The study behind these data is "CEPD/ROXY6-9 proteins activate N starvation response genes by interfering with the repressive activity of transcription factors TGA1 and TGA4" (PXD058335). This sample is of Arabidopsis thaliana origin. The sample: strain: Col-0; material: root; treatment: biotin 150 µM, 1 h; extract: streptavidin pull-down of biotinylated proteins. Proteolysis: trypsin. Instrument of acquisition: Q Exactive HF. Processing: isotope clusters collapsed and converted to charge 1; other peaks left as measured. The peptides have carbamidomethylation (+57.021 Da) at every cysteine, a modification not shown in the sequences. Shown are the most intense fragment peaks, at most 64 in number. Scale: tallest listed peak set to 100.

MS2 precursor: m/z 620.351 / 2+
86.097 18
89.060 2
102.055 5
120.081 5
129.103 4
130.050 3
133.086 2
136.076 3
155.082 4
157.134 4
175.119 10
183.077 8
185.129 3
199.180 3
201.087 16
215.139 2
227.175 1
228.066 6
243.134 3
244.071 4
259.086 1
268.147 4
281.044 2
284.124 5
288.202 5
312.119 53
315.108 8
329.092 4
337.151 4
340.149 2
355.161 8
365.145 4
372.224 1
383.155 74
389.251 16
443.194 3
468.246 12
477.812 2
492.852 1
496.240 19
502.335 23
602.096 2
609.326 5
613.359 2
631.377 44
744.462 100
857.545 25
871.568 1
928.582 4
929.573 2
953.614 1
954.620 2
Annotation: 175.119 = y1 +R | 288.202 = y2 +L | 389.251 = y3 +T | 502.335 = y4 +I | 631.377 = y5 +E | 744.462 = y6 +L | 857.545 = y7 +I | 928.582 = y8 +A | 183.077 = b2 +(pyro)-QA | 312.119 = b3 +E | 383.155 = b4 +A | 496.240 = b5 +I | 609.326 = b6 +L | 372.224 = y3-NH3 | 365.145 = b4-H2O | 155.082 = a2 | 284.124 = a3 | 355.161 = a4 | 468.246 = a5 | 157.134 = internal AI-CO | 185.129 = internal AI | 199.180 = internal IL-CO | 201.087 = internal AE | 215.139 = internal IT | 227.175 = internal IL | 243.134 = internal LE | 86.097 = Imm-L/I | 102.055 = Imm-E
Top hit: (pyro)-QAEAILEITLR, 99%
Calculated monoisotopic mass: 1238.6871 Da; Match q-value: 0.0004; Precursor neutral mass: 1238.687 Da; Stretches of unproven order: Q1-A2